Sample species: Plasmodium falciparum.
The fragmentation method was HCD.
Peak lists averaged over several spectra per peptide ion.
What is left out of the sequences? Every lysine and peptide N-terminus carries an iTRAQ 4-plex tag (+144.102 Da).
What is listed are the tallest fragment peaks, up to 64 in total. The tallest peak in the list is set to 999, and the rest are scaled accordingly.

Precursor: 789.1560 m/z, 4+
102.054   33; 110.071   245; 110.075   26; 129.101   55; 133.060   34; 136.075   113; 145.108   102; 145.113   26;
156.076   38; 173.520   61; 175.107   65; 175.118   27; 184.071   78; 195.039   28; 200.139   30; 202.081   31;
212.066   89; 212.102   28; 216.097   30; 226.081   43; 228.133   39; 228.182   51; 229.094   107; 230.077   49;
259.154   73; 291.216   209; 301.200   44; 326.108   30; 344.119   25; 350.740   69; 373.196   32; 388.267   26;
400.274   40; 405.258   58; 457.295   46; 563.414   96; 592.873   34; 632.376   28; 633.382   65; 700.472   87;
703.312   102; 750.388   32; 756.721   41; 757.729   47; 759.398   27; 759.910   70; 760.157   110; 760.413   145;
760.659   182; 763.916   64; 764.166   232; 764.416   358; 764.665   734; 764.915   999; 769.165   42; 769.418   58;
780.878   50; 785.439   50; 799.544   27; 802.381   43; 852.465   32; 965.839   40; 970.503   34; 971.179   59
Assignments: {"imm. E": 102.054, "imm. H": 110.071, "whole tag": 145.108, "b1": 259.154, "y1": 291.216, "y3++": 350.740, "b2": 373.196, "y4++": 400.274, "y5++": 457.295, "y2": 563.414, "y8++": 592.873, "y3": 700.472, "b5": 703.312, "parent-H3PO4++++": 764.665, "parent-H3PO4++++ isotope": 764.915, "b11++": 780.878, "y4": 799.544, "b6": 802.381}
Proposed sequence: NNQSDVQNDKELS[Phospho]EGTLNVHKK
Conf.: 0.80
Lower-ranked matches: NNQSDVQNDKELSEGT[Phospho]LNVHKK, probability 0.15
The peaks do not settle the modification site.